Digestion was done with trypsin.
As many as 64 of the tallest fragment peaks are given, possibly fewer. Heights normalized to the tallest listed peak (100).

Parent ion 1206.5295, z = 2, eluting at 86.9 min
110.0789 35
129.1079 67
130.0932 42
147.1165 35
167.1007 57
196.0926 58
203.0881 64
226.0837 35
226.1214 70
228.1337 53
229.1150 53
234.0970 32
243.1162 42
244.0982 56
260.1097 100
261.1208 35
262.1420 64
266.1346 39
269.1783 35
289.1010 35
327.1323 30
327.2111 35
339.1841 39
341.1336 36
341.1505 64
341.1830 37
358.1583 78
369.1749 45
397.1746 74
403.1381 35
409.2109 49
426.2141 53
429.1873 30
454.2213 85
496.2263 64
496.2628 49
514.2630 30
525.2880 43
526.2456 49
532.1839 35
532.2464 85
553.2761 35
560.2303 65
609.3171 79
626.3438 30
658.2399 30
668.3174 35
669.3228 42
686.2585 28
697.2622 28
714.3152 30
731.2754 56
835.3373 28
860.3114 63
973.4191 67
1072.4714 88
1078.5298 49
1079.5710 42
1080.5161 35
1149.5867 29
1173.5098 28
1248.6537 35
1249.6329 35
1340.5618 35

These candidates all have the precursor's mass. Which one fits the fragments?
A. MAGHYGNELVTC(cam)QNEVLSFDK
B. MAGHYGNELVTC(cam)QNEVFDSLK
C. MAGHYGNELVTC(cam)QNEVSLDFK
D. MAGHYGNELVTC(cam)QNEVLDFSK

A fits best. A count of matched b and y ions gives 16 for A, 13 for B, 14 for C and 14 for D.

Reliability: secure
Ion assignments: 147.1165: y1; 203.0881: b2; 260.1097: b3; 262.1420: y2; 369.1749: a4; 397.1746: b4; 403.1381: internal-C(cam)QN; 409.2109: y3; 429.1873: internal-AGHY; 496.2263: y4; 532.1839: internal-C(cam)QNE; 560.2303: b5; 609.3171: y5; 731.2754: b7; 860.3114: b8; 973.4191: b9; 1072.4714: b10; 1079.5710: y9; 1173.5098: b11; 1340.5618: y11